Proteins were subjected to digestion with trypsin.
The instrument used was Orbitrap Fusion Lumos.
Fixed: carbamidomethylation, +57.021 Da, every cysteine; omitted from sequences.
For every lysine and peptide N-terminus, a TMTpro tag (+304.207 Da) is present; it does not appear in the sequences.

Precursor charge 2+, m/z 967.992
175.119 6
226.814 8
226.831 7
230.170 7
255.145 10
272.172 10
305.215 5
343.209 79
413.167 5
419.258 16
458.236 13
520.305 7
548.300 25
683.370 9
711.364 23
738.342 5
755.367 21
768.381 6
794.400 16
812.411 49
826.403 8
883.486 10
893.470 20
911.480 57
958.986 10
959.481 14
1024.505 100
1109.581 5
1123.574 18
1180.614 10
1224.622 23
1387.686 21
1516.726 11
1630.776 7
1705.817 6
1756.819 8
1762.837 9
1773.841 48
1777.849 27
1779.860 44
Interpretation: NEYTVPTAPAEDAPR
Confidence: 99%
Monoisotopic mass: 1933.9706 Da
Backbone bonds with an ion: 11 of 14
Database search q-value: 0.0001
Order not shown by the fragments: P6-T7, P9-E11
Assignments:
- 175.119: y1
- 255.145: y2-NH3
- 272.172: y2
- 305.215: tag ion
- 343.209: y3
- 413.167: int. PAED
- 419.258: b1
- 458.236: y4
- 520.305: a2
- 548.300: b2
- 683.370: a3
- 711.364: b3
- 738.342: y7-NH3
- 755.367: y7
- 794.400: b4-H2O
- 812.411: b4
- 826.403: y8
- 883.486: a5
- 893.470: b5-H2O
- 911.480: b5
- 958.986: precursor-H2O^2
- 959.481: precursor-NH3^2
- 1024.505: y10
- 1109.581: b7
- 1123.574: y11
- 1180.614: b8
- 1224.622: y12
- 1387.686: y13
- 1516.726: y14